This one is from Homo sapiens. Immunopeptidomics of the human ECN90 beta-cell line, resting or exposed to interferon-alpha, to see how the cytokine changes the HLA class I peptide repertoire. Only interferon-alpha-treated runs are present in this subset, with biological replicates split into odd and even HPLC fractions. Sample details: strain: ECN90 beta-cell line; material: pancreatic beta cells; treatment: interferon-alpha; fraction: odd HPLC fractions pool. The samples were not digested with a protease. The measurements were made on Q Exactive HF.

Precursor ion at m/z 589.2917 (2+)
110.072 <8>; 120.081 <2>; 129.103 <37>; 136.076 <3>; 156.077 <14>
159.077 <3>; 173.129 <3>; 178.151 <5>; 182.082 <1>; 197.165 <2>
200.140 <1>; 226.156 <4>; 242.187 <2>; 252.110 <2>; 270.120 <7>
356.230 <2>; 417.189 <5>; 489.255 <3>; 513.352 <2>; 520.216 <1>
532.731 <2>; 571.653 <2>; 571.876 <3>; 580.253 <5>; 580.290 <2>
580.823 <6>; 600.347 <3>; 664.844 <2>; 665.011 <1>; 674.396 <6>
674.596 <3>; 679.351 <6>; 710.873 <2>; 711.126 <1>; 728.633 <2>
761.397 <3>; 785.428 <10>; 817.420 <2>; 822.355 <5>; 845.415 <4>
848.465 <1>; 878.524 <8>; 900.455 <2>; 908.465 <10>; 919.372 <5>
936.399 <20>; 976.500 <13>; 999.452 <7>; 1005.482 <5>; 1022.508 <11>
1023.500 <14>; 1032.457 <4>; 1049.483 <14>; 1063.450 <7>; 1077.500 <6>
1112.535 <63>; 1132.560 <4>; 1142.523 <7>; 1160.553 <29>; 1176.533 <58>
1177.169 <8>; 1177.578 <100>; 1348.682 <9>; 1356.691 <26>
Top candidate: KLNNQYFNH, firm
PTMs: none; Chemical formula: C53H76N16O15; Matched intensity: 38%; Backbone bonds with an ion: 7 of 8; Taxon: Homo sapiens; Measured neutral mass: 1176.569 Da
Ions assigned:
1177.578 parent
936.399 y_7
156.077 y_1
1049.483 y_8
1022.508 b_8
908.465 b_7
110.072 imm(H)
270.120 y_2
580.253 y_4
919.372 y_7-NH3
822.355 y_6
1005.482 b_8-NH3
417.189 y_3
1032.457 y_8-NH3
761.397 b_6
136.076 imm(Y)
580.290 parent-H2O(2+)
242.187 b_2
120.081 imm(F)
356.230 b_3
252.110 y_2-H2O
520.216 NNQY internal